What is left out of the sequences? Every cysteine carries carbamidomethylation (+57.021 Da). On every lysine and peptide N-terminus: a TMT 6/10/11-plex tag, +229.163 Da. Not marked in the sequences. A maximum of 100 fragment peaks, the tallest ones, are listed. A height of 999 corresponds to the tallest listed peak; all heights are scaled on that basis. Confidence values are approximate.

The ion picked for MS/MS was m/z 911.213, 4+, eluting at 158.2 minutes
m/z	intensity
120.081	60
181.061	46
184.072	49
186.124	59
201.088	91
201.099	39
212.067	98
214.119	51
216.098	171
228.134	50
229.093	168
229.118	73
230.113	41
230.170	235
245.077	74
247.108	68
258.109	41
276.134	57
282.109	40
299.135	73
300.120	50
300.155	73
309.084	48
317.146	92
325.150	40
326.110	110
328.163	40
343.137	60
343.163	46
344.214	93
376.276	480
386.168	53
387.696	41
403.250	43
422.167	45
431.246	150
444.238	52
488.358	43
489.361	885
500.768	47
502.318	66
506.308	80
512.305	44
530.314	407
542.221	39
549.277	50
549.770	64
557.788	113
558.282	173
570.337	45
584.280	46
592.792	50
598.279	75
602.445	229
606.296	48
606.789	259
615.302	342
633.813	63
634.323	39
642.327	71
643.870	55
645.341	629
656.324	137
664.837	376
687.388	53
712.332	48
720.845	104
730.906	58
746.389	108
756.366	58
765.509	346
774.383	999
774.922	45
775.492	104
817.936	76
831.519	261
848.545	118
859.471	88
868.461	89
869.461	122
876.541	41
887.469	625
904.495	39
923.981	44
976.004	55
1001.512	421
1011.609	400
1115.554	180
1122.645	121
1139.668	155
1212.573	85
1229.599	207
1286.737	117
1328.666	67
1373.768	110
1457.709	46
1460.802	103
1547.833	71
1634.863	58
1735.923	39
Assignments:
376.276,y1
489.361,y2
602.445,y3
765.509,y4
344.214,b1
431.246,b2
530.314,b3
645.341,b4
774.383,b5
887.469,b6
1001.512,b7
1115.554,b8
1229.599,b9
1328.666,b10
1457.709,b11
848.545,y5-CH4SO
1011.609,y6-CH4SO
1139.668,y7-CH4SO
1286.737,y8-CH4SO
1373.768,y9-CH4SO
1460.802,y10-CH4SO
1547.833,y11-CH4SO
1634.863,y12-CH4SO
1735.923,y13-CH4SO
512.305,b3-H2O
869.461,b6-H2O
1212.573,b9-NH3
403.250,a2
502.318,a3
746.389,a5
859.471,a6
186.124,NV-CO internal
201.088,EA internal
201.099,NN-CO internal
214.119,NV internal
216.098,SQ internal
228.134,LN internal
229.093,NN internal
229.118,VE internal
230.113,QT internal
245.077,DE internal
276.134,FQ internal
299.135,SQT-H2O internal
300.155,VEA internal
317.146,SQT internal
325.150,NVE-H2O internal
328.163,NNV internal
343.137,NNN internal
343.163,NVE internal
120.081,Imm-F
230.170,intact tag
Best match: NSVDELNNNVEAVSQTSSSSFQYM(ox)YLLK [0.90]
Intensity explained: 69%
Bonds covered: 15 of 27
Protein match: Fibrinogen beta chain (FGB, P02675)
Location: 125-152
Species: Homo sapiens

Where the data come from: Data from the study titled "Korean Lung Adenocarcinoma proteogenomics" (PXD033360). Species: Homo sapiens. Conditions of this sample: material: lung tissue; clinical group: never-smoker lung adenocarcinoma without EGFR or ALK alteration; extract: tryptic peptides, high-pH reversed-phase fraction, global proteome; fraction: 22. Digestion of the proteins employed trypsin. Fragment spectra were generated by HCD and measured on Q Exactive.